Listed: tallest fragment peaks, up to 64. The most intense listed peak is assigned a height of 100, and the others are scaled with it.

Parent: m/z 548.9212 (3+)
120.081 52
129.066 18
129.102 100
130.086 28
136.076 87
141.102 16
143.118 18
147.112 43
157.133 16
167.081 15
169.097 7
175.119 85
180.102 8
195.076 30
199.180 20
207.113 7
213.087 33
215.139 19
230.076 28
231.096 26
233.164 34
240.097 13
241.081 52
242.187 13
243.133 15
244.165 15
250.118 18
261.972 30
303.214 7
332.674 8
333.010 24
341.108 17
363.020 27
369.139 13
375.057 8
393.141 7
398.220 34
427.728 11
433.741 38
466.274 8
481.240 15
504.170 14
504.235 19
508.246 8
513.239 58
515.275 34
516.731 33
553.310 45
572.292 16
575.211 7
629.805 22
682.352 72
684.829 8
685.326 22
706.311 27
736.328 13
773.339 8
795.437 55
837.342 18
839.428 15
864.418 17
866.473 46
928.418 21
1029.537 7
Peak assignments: 175.119 y1, 303.214 y2, 466.274 y3, 553.310 y4, 682.352 y5, 795.437 y6, 398.220 y6++, 866.473 y7, 433.741 y7++, 1029.537 y8, 515.275 y8++, 572.292 y9++, 629.805 y10++, 332.674 y5-H2O++, 684.829 y11-H2O++, 685.326 y11-NH3++, 241.081 b2-H2O, 369.139 b3-H2O, 231.096 a2, 215.139 internal IE-CO, 230.076 internal DN, 243.133 internal IE, 393.141 internal DNY, 136.076 immonium Y
Plausible peptides: {"EEQDNYAIESYKR": "near certain, 99%"}
Chemical formula: C70H105N19O27
Calculated mass: 1643.7427 Da
Mass error: -0.6 ppm
Share of listed intensity explained: 46%
Bonds covered: 10 of 12
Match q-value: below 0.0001
Residues whose order the peaks leave open: E1-Q3

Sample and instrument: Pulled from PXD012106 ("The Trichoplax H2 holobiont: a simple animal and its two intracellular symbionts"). Species: Trichoplax sp. H2. Conditions of this sample: material: whole animals. Digest: trypsin. Mass spectrometer: Q Exactive. Fragmentation method: HCD.